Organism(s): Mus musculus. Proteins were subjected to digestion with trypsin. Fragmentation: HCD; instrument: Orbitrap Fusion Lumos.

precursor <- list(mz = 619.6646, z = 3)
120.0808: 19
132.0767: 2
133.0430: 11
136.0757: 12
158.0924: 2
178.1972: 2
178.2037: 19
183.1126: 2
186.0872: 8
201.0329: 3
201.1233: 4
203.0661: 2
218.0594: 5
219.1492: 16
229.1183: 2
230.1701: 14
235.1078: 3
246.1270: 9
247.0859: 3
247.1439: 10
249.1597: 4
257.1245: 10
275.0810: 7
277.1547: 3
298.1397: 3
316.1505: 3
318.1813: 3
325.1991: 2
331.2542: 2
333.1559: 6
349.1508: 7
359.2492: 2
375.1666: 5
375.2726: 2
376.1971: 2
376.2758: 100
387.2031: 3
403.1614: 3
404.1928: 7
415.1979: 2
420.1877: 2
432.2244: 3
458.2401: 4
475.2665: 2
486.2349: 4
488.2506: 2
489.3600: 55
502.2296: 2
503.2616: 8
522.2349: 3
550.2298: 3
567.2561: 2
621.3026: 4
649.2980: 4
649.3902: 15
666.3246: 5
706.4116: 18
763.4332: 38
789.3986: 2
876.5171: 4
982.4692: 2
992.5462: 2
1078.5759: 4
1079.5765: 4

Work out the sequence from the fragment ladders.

Precursor at m/z 619.6646 and 3+, hence neutral mass 1855.972 Da.

y-ion series, C-terminus onward, starting at 19.018 (water plus a proton):
y1 376.2758: +357.2580 = K(+229.16)
y2 489.3600: +113.0842 = L/I
y3 649.3902: +160.0302 = C(+57.02)
y4 706.4116: +57.0214 = G
y5 763.4332: +57.0216 = G
y6 876.5171: +113.0839 = L/I
y8 1078.5759: +202.0588 = perhaps A + M, or D + S (order unknown)
Step from the final y ion to the whole peptide (MH+): 778.40 = an open gap

The b ions, taken from the N-terminus, build up from a proton (1.007):
b2 247.1439: +246.1366 = perhaps F + V (order unknown)
b3 318.1813: +71.0374 = A
b4 432.2244: +114.0431 = N
b5 503.2616: +71.0372 = A
b6 666.3246: +163.0630 = Y

Joining the ladders at b 666.3246 and y 1078.5759: 113.09 = L/I

Together the steps give (246.1366 Da)ANAYL(202.0588 Da)LGGC[Carbamidomethyl]LK[TMT6plex], with each open stretch written as its mass. Read L as L or I.

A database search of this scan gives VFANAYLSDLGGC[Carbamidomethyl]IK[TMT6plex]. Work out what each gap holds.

VF accounts for the 246.1366 gap (calc. 246.137).
SD accounts for the 202.0588 gap (calc. 202.059).
Calculated mass 1855.971 Da; observed 1855.972 Da.

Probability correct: 0.99
Peak identities:
376.28 → y1
489.36 → y2
649.39 → y3
325.20 → y3^2
706.41 → y4
763.43 → y5
876.52 → y6
1078.58 → y8
247.14 → b2
318.18 → b3
432.22 → b4
503.26 → b5
666.32 → b6
359.25 → y1-NH3
415.20 → b4-NH3
486.23 → b5-NH3
649.30 → b6-NH3
219.15 → a2
475.27 → a5
158.09 → AN-CO internal
183.11 → LS-H2O internal
186.09 → AN internal
201.12 → LS internal
203.07 → SD internal
218.06 → GC[Carbamidomethyl] internal
229.12 → DL internal
235.11 → AY internal
249.16 → YL-CO internal
257.12 → ANA internal
275.08 → GGC[Carbamidomethyl] internal
277.15 → YL internal
298.14 → LSD-H2O internal
316.15 → LSD internal
333.16 → FAN internal
349.15 → NAY internal
404.19 → FANA internal
420.19 → ANAY internal
120.08 → imm F
133.04 → imm C(cam)
136.08 → imm Y
230.17 → tag ion
1079.58 → y8 isotope